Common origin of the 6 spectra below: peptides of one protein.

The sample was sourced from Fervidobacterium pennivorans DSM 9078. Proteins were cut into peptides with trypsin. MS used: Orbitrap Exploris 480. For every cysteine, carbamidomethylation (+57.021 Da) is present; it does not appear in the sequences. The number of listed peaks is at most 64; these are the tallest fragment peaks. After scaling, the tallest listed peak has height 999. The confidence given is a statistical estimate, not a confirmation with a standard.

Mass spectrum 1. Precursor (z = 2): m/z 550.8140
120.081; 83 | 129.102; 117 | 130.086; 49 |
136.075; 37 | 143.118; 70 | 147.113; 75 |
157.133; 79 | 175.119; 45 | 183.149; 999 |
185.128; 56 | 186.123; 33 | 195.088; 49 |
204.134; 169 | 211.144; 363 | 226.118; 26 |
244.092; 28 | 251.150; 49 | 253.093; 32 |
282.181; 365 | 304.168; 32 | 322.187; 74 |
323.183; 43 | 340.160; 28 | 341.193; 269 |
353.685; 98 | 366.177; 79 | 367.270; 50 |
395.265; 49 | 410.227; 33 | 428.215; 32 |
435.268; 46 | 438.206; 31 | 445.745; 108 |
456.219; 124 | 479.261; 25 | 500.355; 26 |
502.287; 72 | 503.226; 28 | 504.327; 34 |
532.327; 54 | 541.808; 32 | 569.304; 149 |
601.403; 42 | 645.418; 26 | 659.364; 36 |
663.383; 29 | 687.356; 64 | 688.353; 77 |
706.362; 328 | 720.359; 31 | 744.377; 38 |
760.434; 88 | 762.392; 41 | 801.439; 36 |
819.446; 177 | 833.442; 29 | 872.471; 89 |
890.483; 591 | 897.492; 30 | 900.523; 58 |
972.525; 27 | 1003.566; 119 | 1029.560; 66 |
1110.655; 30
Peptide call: PIALHLDHGK [0.99]
Peak assignments: 129.102 [y1-H2O], 130.086 [y1-NH3], 147.113 [y1], 157.133 [int(IA-CO)], 183.149 [a2], 185.128 [int(IA)], 186.123 [y2-H2O], 195.088 [int(HG)], 204.134 [y2], 211.144 [b2], 251.150 [int(LH)], 253.093 [int(DH)], 282.181 [b3], 322.187 [int(ALH)], 323.183 [y3-H2O], 341.193 [y3], 353.685 [y6 2+], 366.177 [int(HLD)], 367.270 [a4], 395.265 [b4], 410.227 [y7 2+], 435.268 [int(IALH)], 438.206 [y4-H2O], 445.745 [y8 2+], 456.219 [y4], 479.261 [int(LHLD)], 502.287 [y9 2+], 504.327 [a5], 532.327 [b5], 541.808 [parent-H2O 2+], 569.304 [y5], 688.353 [y6-H2O], 706.362 [y6], 760.434 [b7], 801.439 [y7-H2O], 819.446 [y7], 872.471 [y8-H2O], 890.483 [y8], 897.492 [b8], 1003.566 [y9]

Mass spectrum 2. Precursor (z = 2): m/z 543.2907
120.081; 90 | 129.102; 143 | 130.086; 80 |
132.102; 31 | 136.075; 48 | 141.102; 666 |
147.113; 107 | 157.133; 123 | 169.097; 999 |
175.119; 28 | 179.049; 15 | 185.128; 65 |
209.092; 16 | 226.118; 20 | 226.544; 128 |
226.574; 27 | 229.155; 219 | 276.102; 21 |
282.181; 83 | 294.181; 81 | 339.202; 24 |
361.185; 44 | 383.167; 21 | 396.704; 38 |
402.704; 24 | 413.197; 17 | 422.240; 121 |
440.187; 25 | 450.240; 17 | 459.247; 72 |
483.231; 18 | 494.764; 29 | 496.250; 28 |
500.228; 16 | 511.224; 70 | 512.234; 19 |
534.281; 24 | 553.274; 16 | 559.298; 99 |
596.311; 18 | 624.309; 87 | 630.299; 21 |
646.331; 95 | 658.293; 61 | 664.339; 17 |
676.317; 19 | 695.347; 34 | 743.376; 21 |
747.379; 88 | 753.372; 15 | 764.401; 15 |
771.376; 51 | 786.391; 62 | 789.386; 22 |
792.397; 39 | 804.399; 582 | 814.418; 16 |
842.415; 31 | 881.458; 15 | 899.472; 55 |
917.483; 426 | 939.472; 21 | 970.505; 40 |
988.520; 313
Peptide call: PAIGTSHGAFK [0.99]
Peak assignments: 120.081 [imm. F], 129.102 [y1-H2O], 130.086 [y1-NH3], 141.102 [a2], 147.113 [y1], 157.133 [int(AI-CO)], 169.097 [b2], 185.128 [int(AI)], 282.181 [b3], 294.181 [y2], 339.202 [b4], 361.185 [b8 2+], 383.167 [int(GTSH)], 396.704 [b9 2+], 402.704 [y8 2+], 422.240 [y4], 450.240 [y9-H2O 2+], 459.247 [y9 2+], 494.764 [y10 2+], 534.281 [parent-H2O 2+], 559.298 [y5], 646.331 [y6], 664.339 [b7], 747.379 [y7], 764.401 [a9], 786.391 [y8-H2O], 792.397 [b9], 804.399 [y8], 899.472 [y9-H2O], 917.483 [y9], 939.472 [b10], 970.505 [y10-H2O], 988.520 [y10]

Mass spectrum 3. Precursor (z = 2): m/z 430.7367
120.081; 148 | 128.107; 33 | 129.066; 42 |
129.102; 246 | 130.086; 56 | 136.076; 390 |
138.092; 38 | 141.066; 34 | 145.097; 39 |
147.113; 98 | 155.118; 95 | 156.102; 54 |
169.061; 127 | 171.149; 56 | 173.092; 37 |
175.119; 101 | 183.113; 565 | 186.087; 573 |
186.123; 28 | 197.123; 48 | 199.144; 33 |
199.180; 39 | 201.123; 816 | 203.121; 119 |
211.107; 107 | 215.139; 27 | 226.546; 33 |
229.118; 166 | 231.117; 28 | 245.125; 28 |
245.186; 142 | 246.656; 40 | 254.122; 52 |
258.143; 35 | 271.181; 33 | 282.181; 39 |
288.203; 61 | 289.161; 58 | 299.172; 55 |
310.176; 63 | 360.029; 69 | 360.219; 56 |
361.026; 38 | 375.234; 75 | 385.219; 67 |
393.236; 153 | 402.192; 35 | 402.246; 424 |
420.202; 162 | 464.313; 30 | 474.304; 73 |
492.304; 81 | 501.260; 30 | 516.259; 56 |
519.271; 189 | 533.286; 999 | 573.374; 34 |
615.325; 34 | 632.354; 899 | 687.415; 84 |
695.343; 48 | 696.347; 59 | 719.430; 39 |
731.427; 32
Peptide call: EVVMNRL [0.99]
Peak assignments: 171.149 [int(VV-CO)], 199.144 [int(VV)], 201.123 [a2], 203.121 [int(VM-CO)], 211.107 [b2-H2O], 229.118 [b2], 231.117 [int(VM)], 288.203 [y2], 310.176 [b3-H2O], 385.219 [y3-NH3], 402.192 [int(MNR)], 402.246 [y3], 501.260 [int(VMNR)], 516.259 [y4-NH3], 533.286 [y4], 615.325 [y5-NH3], 632.354 [y5], 731.427 [y6]

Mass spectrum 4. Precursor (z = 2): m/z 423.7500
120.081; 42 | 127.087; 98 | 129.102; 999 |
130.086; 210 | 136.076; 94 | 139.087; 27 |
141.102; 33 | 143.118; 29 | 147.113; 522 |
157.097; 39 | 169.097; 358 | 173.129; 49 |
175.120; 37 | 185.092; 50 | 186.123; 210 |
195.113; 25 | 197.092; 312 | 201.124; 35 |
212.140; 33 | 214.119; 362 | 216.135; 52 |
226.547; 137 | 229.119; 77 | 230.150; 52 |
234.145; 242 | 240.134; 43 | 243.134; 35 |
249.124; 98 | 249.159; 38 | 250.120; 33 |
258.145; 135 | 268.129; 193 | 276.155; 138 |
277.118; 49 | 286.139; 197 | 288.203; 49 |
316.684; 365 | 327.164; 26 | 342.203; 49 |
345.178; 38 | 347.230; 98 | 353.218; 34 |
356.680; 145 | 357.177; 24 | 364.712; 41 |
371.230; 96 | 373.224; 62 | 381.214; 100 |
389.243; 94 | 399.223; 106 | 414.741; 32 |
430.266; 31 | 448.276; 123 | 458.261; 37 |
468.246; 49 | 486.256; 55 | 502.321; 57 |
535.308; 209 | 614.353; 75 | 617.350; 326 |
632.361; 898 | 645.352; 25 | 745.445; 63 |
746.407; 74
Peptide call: TKDILEK [0.95]
Peak assignments: 129.102 [y1-H2O], 130.086 [y1-NH3], 147.113 [y1], 212.140 [b2-H2O], 230.150 [b2], 258.145 [y2-H2O], 276.155 [y2], 327.164 [b3-H2O], 342.203 [int(DIL)], 345.178 [b3], 364.712 [y6-NH3 2+], 371.230 [y3-H2O], 373.224 [y6 2+], 389.243 [y3], 414.741 [parent-H2O 2+], 430.266 [a4], 458.261 [b4], 502.321 [y4], 617.350 [y5], 745.445 [y6]

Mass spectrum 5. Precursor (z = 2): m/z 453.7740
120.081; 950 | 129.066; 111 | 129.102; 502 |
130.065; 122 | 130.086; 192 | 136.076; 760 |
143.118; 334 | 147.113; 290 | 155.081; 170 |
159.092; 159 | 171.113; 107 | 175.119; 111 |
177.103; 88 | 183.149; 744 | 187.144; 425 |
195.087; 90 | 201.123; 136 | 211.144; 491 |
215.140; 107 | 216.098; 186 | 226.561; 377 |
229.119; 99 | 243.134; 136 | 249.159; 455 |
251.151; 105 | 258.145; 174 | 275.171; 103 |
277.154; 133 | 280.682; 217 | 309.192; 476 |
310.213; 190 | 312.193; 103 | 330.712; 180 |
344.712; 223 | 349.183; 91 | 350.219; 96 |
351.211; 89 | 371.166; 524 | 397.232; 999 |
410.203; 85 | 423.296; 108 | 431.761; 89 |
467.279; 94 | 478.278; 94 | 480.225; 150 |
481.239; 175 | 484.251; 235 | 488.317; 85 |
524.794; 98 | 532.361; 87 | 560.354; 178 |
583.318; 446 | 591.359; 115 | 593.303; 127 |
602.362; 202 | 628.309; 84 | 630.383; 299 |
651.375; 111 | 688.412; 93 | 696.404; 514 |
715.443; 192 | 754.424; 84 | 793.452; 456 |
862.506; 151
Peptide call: IPLVLHGAS [0.99]
Peak assignments: 183.149 [a2], 211.144 [b2], 216.098 [y3-H2O], 310.213 [int(PLV)], 350.219 [int(VLH)], 371.166 [y4], 397.232 [y8 2+], 423.296 [b4], 484.251 [y5], 560.354 [int(PLVLH)], 583.318 [y6], 696.404 [y7], 793.452 [y8]

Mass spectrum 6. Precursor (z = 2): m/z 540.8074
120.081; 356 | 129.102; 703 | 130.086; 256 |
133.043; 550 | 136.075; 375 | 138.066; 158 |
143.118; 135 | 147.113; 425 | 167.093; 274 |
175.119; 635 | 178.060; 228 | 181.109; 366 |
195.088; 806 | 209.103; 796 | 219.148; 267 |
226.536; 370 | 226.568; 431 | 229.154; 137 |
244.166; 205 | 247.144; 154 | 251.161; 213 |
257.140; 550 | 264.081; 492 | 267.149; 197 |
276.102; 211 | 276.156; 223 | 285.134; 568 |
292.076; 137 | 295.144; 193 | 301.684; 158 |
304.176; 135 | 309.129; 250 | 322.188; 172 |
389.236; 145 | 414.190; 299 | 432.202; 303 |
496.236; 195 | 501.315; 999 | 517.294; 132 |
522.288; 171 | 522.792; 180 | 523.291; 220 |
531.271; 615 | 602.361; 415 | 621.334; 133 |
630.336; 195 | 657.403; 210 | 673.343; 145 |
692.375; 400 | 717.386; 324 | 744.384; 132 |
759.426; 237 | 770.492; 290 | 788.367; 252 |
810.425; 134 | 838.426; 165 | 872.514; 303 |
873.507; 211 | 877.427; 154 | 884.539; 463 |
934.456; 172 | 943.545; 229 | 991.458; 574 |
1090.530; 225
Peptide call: HAILEGALEK [0.99]
Peak assignments: 129.102 [y1-H2O], 130.086 [y1-NH3], 147.113 [y1], 181.109 [a2], 209.103 [b2], 276.156 [y2], 304.176 [b3-H2O], 322.188 [b3], 389.236 [y3], 517.294 [y5], 621.334 [b6], 692.375 [b7], 759.426 [y7], 872.514 [y8], 943.545 [y9]

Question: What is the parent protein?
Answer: Fructose-1,6-bisphosphate aldolase, class II (Ferpe_0489, H9UAT4).

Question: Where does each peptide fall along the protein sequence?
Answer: TKDILEK (5-11), HAILEGALEK (31-40), PIALHLDHGK (82-91), PAIGTSHGAFK (178-188), IPLVLHGAS (209-217), EVVMNRL (296-302).

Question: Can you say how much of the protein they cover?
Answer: covered=54; length=311 residues; coverage=17%